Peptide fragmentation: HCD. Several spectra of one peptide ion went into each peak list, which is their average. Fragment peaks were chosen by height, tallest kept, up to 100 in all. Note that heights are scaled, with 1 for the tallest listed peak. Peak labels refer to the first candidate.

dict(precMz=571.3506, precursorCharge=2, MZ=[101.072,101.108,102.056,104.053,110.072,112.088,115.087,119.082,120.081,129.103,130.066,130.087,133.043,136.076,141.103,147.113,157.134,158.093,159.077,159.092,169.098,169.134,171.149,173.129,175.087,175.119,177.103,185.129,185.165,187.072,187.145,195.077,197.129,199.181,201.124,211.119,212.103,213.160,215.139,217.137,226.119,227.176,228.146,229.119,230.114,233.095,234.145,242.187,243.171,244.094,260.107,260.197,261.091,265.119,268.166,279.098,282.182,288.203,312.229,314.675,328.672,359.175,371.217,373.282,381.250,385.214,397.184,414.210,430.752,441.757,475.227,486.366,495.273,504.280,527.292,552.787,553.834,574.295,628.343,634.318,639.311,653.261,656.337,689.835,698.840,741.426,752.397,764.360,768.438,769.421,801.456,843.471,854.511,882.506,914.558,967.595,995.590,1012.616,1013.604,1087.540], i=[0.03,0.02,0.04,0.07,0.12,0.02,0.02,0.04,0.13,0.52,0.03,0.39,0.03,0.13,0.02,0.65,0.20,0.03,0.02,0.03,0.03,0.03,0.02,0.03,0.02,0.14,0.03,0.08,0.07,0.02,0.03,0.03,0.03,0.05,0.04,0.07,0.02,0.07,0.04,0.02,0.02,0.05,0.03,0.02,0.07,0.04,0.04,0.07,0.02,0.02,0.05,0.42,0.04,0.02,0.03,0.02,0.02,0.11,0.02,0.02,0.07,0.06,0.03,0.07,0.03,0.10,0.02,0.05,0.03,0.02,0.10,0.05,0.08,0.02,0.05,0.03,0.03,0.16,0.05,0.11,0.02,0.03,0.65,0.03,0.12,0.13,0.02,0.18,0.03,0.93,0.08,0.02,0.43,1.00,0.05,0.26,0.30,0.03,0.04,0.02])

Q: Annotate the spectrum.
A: b8 (882.506); b7 (769.421); b6 (656.337); y1 (147.113); y1-H2O (129.103); a8 (854.511); y2 (260.197); y1-NH3 (130.087); b9 (995.590); a9 (967.595); a7 (741.426); b7^2 (385.214); y2-H2O (242.187); y3 (373.282); b2-NH3 (211.119); b6^2 (328.672); y4 (486.366); b5 (527.292); int LL-CO (199.181); b4 (414.210); y8 (914.558); a6 (628.343); int LL (227.176); immonium E (102.056); b2 (228.146); int GE (187.072); b7-NH3 (752.397); int GE-CO (159.077); b8^2 (441.757); immonium R-NH3 (112.088); y2-NH3 (243.171); immonium K (101.108); b6-NH3 (639.311); b4-NH3 (397.184)

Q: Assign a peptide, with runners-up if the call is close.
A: ARGEIELLLK
Estimated confidence: 99%
Alternative assignments: -

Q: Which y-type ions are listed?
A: y1, y2, y3, y4 and y8.

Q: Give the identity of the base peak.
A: m/z 882.506 is labelled b8, which refers to the first 8 residues (ARGEIELL), charge 1+.